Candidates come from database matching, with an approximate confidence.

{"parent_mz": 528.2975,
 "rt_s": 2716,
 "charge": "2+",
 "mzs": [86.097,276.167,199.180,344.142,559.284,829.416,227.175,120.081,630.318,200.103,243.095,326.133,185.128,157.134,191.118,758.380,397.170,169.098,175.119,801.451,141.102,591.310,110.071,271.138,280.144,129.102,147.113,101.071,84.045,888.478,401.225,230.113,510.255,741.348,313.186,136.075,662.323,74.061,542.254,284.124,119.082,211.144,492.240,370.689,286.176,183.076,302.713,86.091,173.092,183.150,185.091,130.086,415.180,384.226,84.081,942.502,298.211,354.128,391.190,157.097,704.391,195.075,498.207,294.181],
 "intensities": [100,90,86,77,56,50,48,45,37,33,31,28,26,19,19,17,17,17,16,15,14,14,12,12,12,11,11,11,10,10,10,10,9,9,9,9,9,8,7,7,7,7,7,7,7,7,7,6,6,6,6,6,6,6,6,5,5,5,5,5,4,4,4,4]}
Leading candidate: LLAQAPADTR 99%
Modifications: none | Chemical formula: C45H78N14O15 | Matched intensity: 62% | Bond coverage: 8 of 9 | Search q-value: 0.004 | Measured neutral mass: 1054.580 Da | Termini: one end was not made by the enzyme
What each peak is:
mz,ion
86.097,imm(L/I)
276.167,y2
199.180,a2
559.284,y5
829.416,y8
227.175,b2
630.318,y6
200.103,internal AQ
185.128,internal LA
157.134,internal LA-CO
758.380,y7
169.098,internal AP
175.119,y1
141.102,internal AP-CO
271.138,y5-H2O 2+
280.144,y5 2+
101.071,imm(Q)
84.045,imm(Q-NH3)
741.348,y7-NH3
313.186,internal LAQ
74.061,imm(T)
542.254,y5-NH3
284.124,internal PAD
370.689,y7-H2O 2+
384.226,internal LAQA
942.502,y9
298.211,b3
391.190,y3

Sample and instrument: Organisms in this study: Caenorhabditis elegans and Homo sapiens. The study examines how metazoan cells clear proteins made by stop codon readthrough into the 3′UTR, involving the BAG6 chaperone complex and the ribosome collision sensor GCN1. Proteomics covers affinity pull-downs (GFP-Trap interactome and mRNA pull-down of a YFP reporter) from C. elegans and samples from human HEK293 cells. enzyme=trypsin. Acquired on Q Exactive HF with HCD.